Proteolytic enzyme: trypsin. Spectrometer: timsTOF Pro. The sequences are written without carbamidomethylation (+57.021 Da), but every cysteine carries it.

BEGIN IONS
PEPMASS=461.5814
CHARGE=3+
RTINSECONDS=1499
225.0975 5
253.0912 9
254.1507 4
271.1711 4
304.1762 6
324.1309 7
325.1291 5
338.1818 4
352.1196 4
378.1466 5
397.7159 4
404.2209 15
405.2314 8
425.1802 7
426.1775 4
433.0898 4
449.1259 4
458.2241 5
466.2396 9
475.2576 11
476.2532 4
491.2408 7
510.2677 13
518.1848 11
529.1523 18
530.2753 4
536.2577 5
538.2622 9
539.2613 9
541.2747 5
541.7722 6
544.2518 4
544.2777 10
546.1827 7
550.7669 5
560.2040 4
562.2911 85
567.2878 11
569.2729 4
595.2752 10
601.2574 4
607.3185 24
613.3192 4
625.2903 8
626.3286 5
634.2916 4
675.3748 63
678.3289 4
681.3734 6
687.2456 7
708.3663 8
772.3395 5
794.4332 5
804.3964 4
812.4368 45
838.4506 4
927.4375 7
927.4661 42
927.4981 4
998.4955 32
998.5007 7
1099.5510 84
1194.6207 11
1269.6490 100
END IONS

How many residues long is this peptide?
A total of 14 residues.

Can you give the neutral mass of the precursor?
Subtract 1.00728 from the m/z and multiply the result by 3: 1381.722 Da.

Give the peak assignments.
404.2209 -> y4 | 475.2576 -> y5 | 562.2911 -> y6 | 675.3748 -> y7 | 812.4368 -> y8 | 927.4661 -> y9 | 998.5007 -> y10 | 1099.5510 -> y11 | 1269.6490 -> y13 | 708.3663 -> b7 | 544.2777 -> y6-H2O | 794.4332 -> y8-H2O | 397.7159 -> y8-H2O 2+ | 491.2408 -> y10-NH3 2+ | 541.2747 -> y11-H2O 2+ | 541.7722 -> y11-NH3 2+ | 1194.6207 -> y12-H2O | 626.3286 -> y13-H2O 2+ | 225.0975 -> int. DH-CO | 253.0912 -> int. DH | 324.1309 -> int. ADH | 338.1818 -> int. HLS | 425.1802 -> int. TADH

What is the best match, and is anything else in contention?
LGITADHLSATAGR, probability 99%

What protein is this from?
UPF0301 protein CCNA_03506 (CCNA_03506, B8H5C6), residues 181 to 194.